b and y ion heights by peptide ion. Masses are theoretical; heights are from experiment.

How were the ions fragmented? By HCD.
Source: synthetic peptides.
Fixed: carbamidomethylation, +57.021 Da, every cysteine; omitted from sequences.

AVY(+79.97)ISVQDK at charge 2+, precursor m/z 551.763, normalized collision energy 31
- 147.113 | 6 "y1"
- 171.113 | 32 "b2"
- 262.140 | 13 "y2"
- 390.198 | 22 "y3"
- 414.142 | 51 "b3"
- 489.267 | 12 "y4"
- 516.244 | 25 "y8++"
- 527.227 | 5 "b4"
- 576.299 | 49 "y5"
- 614.259 | 3 "b5"
- 689.383 | 43 "y6"
- 932.412 | 100 "y7"
- 1031.481 | 3 "y8"

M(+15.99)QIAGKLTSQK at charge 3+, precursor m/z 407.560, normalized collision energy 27
- 147.113 | 16 "y1"
- 232.129 | 2 "y4++"
- 275.171 | 4 "y2"
- 276.101 | 22 "b2"
- 288.671 | 10 "y5++"
- 323.173 | 3 "b6++"
- 352.719 | 6 "y6++"
- 362.203 | 27 "y3"
- 381.229 | 29 "y7++"
- 389.185 | 16 "b3"
- 416.748 | 100 "y8++"
- 460.222 | 5 "b4"
- 463.251 | 58 "y4"
- 473.290 | 55 "y9++"
- 517.244 | 3 "b5"
- 537.319 | 7 "y10++"
- 576.335 | 34 "y5"
- 645.339 | 3 "b6"
- 761.452 | 13 "y7"
- 832.489 | 11 "y8"

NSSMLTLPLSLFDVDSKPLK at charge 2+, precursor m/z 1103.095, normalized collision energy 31
- 147.113 | 3 "y1"
- 202.082 | 11 "b2"
- 260.197 | 2 "y2"
- 289.114 | 5 "b3"
- 357.250 | 11 "y3"
- 420.155 | 10 "b4"
- 485.345 | 2 "y4"
- 533.239 | 6 "b5"
- 572.377 | 11 "y5"
- 634.286 | 10 "b6"
- 687.404 | 6 "y6"
- 729.914 | 7 "y13++"
- 747.371 | 6 "b7"
- 786.472 | 11 "y7"
- 901.499 | 7 "y8"
- 959.042 | 2 "y17++"
- 1002.558 | 2 "y18++"
- 1048.567 | 7 "y9"
- 1161.651 | 4 "y10"
- 1248.683 | 9 "y11"
- 1361.767 | 3 "y12"
- 1458.820 | 100 "y13"
- 1571.904 | 16 "y14"
- 1672.952 | 13 "y15"
- 1786.036 | 4 "y16"

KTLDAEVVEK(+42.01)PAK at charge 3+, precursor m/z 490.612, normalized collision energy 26
- 147.113 | 12 "y1"
- 218.150 | 5 "y2"
- 243.158 | 1 "y4++"
- 307.679 | 5 "y5++"
- 315.203 | 47 "y3"
- 329.674 | 4 "b6++"
- 343.234 | 1 "b3"
- 357.213 | 26 "y6++"
- 379.208 | 5 "b7++"
- 406.747 | 5 "y7++"
- 458.261 | 9 "b4"
- 485.308 | 37 "y4"
- 529.298 | 21 "b5"
- 578.316 | 1 "b10++"
- 614.351 | 98 "y5"
- 658.341 | 100 "b6"
- 713.419 | 84 "y6"
- 757.409 | 82 "b7"
- 812.488 | 17 "y7"
- 856.477 | 9 "b8"
- 985.520 | 1 "b9"

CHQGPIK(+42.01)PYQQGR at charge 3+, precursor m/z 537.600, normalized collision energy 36
- 175.119 | 4 "y1"
- 232.140 | 3 "y2"
- 290.618 | 1 "b5++"
- 298.097 | 17 "b2"
- 360.199 | 4 "y3"
- 374.690 | 9 "y6++"
- 426.155 | 15 "b3"
- 459.743 | 1 "y7++"
- 483.177 | 11 "b4"
- 488.258 | 12 "y4"
- 580.230 | 2 "b5"
- 651.321 | 15 "y5"
- 693.314 | 18 "b6"
- 748.374 | 100 "y6"
- 863.419 | 4 "b7"
- 918.479 | 4 "y7"

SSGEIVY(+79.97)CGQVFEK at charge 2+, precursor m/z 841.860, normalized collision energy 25
- 147.113 | 5 "y1"
- 276.155 | 5 "y2"
- 361.135 | 34 "b4"
- 423.224 | 18 "y3"
- 474.219 | 31 "b5"
- 522.292 | 5 "y4"
- 573.288 | 14 "b6"
- 605.254 | 12 "y9++"
- 661.796 | 24 "y10++"
- 707.372 | 16 "y6"
- 816.318 | 12 "b7"
- 867.403 | 36 "y7"
- 1110.433 | 100 "y8"
- 1209.501 | 95 "y9"
- 1322.585 | 30 "y10"

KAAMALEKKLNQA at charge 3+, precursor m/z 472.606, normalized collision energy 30
- 200.139 | 7 "b2"
- 218.114 | 7 "y2"
- 271.176 | 4 "b3"
- 332.156 | 5 "y3"
- 351.219 | 5 "y6++"
- 402.217 | 10 "b4"
- 415.740 | 4 "y7++"
- 445.241 | 4 "y4"
- 472.282 | 40 "y8++"
- 473.254 | 100 "b5"
- 507.801 | 4 "y9++"
- 542.831 | 7 "b10++"
- 573.336 | 21 "y5"
- 586.338 | 19 "b6"
- 599.852 | 9 "b11++"
- 608.840 | 29 "y11++"
- 644.358 | 60 "y12++"
- 701.430 | 16 "y6"
- 715.381 | 7 "b7"
- 830.473 | 12 "y7"
- 943.557 | 6 "y8"

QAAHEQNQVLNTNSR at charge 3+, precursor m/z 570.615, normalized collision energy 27
- 175.119 | 1 "y1"
- 200.103 | 1 "b2"
- 262.151 | 2 "y2"
- 352.688 | 5 "y6++"
- 376.194 | 5 "y3"
- 390.175 | 16 "b7++"
- 402.222 | 1 "y7++"
- 408.199 | 1 "b4"
- 454.204 | 58 "b8++"
- 477.242 | 15 "y4"
- 503.739 | 16 "b9++"
- 537.242 | 6 "b5"
- 560.281 | 2 "b10++"
- 591.284 | 61 "y5"
- 665.300 | 5 "b6"
- 704.369 | 100 "y6"
- 755.871 | 3 "y13++"
- 779.343 | 8 "b7"
- 791.390 | 1 "y14++"
- 803.437 | 25 "y7"
- 907.402 | 14 "b8"
- 931.496 | 2 "y8"
- 1006.470 | 6 "b9"
- 1119.554 | 1 "b10"

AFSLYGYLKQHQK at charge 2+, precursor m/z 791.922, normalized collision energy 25
- 147.113 | 5 "y1"
- 219.113 | 16 "b2"
- 275.171 | 28 "y2"
- 306.145 | 32 "b3"
- 391.238 | 5 "y6++"
- 412.230 | 20 "y3"
- 419.229 | 19 "b4"
- 501.280 | 8 "y8++"
- 522.282 | 7 "b9++"
- 540.289 | 21 "y4"
- 582.292 | 13 "b5"
- 582.812 | 28 "y9++"
- 639.354 | 24 "y10++"
- 654.840 | 10 "b11++"
- 668.384 | 33 "y5"
- 682.870 | 63 "y11++"
- 718.870 | 64 "b12++"
- 756.404 | 9 "y12++"
- 781.468 | 30 "y6"
- 802.377 | 7 "b7"
- 915.461 | 11 "b8"
- 944.531 | 19 "y7"
- 1001.553 | 100 "y8"
- 1164.616 | 56 "y9"
- 1171.615 | 12 "b10"
- 1277.700 | 5 "y10"
- 1308.674 | 20 "b11"
- 1364.732 | 14 "y11"

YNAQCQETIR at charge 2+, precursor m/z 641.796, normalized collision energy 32
- 175.119 | 21 "y1"
- 278.114 | 76 "b2"
- 288.203 | 9 "y2"
- 349.151 | 35 "b3"
- 389.251 | 20 "y3"
- 403.695 | 4 "y6++"
- 467.724 | 5 "y7++"
- 477.209 | 5 "b4"
- 503.243 | 3 "y8++"
- 518.293 | 21 "y4"
- 560.264 | 3 "y9++"
- 637.240 | 1 "b5"
- 646.352 | 31 "y5"
- 806.383 | 100 "y6"
- 934.441 | 54 "y7"
- 1005.478 | 89 "y8"
- 1119.521 | 13 "y9"

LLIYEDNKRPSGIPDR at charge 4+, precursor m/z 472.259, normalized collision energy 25
- 175.119 | 3 "y1"
- 194.103 | 2 "y3++"
- 227.175 | 11 "b2"
- 380.548 | 3 "y10+++"
- 387.199 | 3 "y3"
- 461.904 | 2 "y12+++"
- 516.258 | 21 "y13+++"
- 553.953 | 100 "y14+++"
- 570.318 | 2 "y10++"
- 591.648 | 29 "y15+++"
- 627.831 | 4 "y11++"
- 692.352 | 14 "y12++"
- 693.872 | 2 "b12++"
- 773.884 | 17 "y13++"

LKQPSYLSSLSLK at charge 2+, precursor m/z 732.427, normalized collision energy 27
- 147.113 | 3 "y1"
- 242.186 | 39 "b2"
- 260.197 | 2 "y2"
- 347.229 | 3 "y3"
- 370.245 | 57 "b3"
- 460.313 | 1 "y4"
- 547.345 | 3 "y5"
- 547.808 | 2 "y10++"
- 602.832 | 27 "b11++"
- 611.838 | 6 "y11++"
- 634.377 | 10 "y6"
- 675.885 | 9 "y12++"
- 747.461 | 9 "y7"
- 910.524 | 3 "y8"
- 997.556 | 4 "y9"
- 1094.609 | 100 "y10"
- 1204.657 | 3 "b11"
- 1222.668 | 22 "y11"
- 1317.741 | 1 "b12"

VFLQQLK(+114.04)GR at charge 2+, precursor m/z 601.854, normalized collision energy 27
- 175.119 | 7 "y1"
- 232.140 | 35 "y2"
- 247.144 | 100 "b2"
- 358.214 | 1 "y5++"
- 360.228 | 25 "b3"
- 422.243 | 13 "y6++"
- 474.278 | 47 "y3"
- 478.785 | 59 "y7++"
- 488.287 | 11 "b4"
- 552.320 | 34 "y8++"
- 587.362 | 60 "y4"
- 616.345 | 10 "b5"
- 715.421 | 99 "y5"
- 729.429 | 6 "b6"
- 843.480 | 95 "y6"
- 956.564 | 87 "y7"
- 971.567 | 6 "b7"
- 1028.589 | 1 "b8"
- 1103.632 | 9 "y8"